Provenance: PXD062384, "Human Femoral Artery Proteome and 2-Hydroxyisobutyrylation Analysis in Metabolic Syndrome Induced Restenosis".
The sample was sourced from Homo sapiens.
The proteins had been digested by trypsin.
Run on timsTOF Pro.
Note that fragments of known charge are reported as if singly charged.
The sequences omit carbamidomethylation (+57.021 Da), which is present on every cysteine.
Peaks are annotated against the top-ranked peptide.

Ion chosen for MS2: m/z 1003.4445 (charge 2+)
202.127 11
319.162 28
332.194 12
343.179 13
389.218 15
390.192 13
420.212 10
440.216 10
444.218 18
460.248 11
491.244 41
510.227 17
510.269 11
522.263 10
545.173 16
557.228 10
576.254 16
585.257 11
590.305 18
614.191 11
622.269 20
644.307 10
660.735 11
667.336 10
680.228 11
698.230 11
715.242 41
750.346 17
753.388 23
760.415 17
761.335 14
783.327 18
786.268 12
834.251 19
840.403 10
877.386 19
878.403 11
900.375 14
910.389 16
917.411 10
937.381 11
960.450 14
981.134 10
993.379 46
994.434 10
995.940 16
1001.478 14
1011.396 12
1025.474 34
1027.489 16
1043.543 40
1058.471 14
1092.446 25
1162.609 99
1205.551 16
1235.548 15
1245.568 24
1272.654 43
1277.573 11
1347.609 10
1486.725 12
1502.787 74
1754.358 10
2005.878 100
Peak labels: none made
Likeliest peptide: none found
Measured neutral mass: 2004.874 Da